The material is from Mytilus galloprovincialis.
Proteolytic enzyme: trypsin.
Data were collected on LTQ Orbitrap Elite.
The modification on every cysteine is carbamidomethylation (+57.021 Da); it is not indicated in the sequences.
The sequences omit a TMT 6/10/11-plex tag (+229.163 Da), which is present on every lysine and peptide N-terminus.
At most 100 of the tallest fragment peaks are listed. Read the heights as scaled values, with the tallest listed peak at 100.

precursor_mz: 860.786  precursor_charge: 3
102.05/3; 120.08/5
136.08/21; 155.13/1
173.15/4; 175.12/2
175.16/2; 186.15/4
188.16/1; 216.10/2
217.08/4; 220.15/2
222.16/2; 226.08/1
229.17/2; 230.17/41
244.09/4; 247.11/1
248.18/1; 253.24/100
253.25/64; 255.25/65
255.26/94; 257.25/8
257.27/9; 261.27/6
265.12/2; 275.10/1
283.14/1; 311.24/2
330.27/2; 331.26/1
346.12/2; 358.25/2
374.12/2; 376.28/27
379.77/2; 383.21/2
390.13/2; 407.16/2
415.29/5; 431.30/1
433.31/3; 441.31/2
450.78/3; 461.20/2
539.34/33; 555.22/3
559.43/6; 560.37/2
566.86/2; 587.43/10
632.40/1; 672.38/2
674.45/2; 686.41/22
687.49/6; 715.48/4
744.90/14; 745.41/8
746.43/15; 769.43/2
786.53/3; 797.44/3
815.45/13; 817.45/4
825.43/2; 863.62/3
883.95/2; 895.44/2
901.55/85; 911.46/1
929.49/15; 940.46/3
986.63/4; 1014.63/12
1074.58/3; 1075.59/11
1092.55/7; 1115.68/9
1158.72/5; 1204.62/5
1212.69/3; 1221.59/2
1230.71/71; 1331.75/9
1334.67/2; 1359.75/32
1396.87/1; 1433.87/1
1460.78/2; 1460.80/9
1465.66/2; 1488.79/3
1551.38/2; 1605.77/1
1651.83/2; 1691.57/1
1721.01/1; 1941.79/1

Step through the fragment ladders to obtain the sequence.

The precursor at m/z 860.786, charge 3+, has a neutral mass of 2579.336 Da.

Stepping through the y ions from the C-terminus, beginning from water plus a proton (19.018):
y1 376.28: +357.26 = K(+229.16)
y2 539.34: +163.06 = Y
y3 686.41: +147.07 = F
y4 815.45: +129.04 = E
y5 929.49: +114.04 = N
y6 1092.55: +163.06 = Y
y7 1221.59: +129.04 = E
y9 1465.66: +244.07 = maybe D + E, or M(+15.99) + P; order not shown
The whole peptide (MH+) lies 1114.68 above the last y ion, matching a gap, left open

b series from the N-terminal end, starting value H+ (1.007):
b1 587.43: +586.42 = K(+229.16) with the terminal +229.16
b2 715.48: +128.05 = Q
b3 786.53: +71.05 = A
b4 901.55: +115.02 = D
b5 1014.63: +113.08 = L/I
b6 1115.68: +101.05 = T
b7 1230.71: +115.03 = D
b8 1359.75: +129.04 = E
b9 1488.79: +129.04 = E

Result: KQADITDEEYNEFYK, 2579.336 Da (calculated). The mass differences alone cannot distinguish L from I.

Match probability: 99%
Assignments: 376.28: y(1); 539.34: y(2); 686.41: y(3); 815.45: y(4); 929.49: y(5); 1092.55: y(6); 1221.59: y(7); 1465.66: y(9); 587.43: b(1); 715.48: b(2); 358.25: b(2)²⁺; 786.53: b(3); 901.55: b(4); 1014.63: b(5); 1115.68: b(6); 1230.71: b(7); 1359.75: b(8); 1488.79: b(9); 744.90: b(9)²⁺; 797.44: y(4)-H2O; 1212.69: b(7)-H2O; 559.43: a(1); 687.49: a(2); 986.63: a(5); 1331.75: a(8); 1460.80: a(9); 216.10: internal NE-CO; 217.08: internal TD; 226.08: internal NE-H2O; 244.09: internal NE; 346.12: internal TDE; 374.12: internal DEE; 407.16: internal EYN; 102.05: immonium E; 120.08: immonium F; 136.08: immonium Y; 230.17: whole tag